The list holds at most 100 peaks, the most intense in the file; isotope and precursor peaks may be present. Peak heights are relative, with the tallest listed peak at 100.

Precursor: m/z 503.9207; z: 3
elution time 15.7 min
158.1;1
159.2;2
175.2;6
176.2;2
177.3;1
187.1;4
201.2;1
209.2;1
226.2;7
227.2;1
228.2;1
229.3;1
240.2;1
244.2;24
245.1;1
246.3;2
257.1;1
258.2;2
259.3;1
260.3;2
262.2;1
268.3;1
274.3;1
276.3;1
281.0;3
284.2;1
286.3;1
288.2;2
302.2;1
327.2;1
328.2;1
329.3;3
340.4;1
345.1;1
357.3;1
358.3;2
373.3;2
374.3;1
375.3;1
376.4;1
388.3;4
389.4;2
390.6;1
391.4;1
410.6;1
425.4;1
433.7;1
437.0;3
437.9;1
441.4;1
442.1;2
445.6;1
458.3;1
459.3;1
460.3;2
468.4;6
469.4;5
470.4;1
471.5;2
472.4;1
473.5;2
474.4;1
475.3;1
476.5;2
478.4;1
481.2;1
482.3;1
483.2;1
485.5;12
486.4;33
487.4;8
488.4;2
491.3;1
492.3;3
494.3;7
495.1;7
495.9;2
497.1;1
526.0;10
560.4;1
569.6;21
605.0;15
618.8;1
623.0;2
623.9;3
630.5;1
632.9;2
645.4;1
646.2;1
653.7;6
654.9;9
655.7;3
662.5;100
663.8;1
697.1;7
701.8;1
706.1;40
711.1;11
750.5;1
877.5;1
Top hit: VSDASGKIEM(ox)TEVK (confidence 0.99)
Formula: C62H108N16O25S | Explained intensity: 44% | Cleavages seen: 6 of 13 | Neutral mass: 1508.740 Da | Order taken from the database: G6-E12, V13-K14
Matched peaks: 246.3 y2, 526.0 y9²⁺, 569.6 y10²⁺, 605.0 y11²⁺, 662.5 y12²⁺, 706.1 y13²⁺, 187.1 b2, 373.3 b4, 460.3 b5, 632.9 b12²⁺, 374.3 b4 M+1

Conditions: The specimen is from Magallana gigas. Proteins were proteolysed with trypsin. Peptide fragmentation: CID. MS2 resolution: low (0.5 m/z tolerance).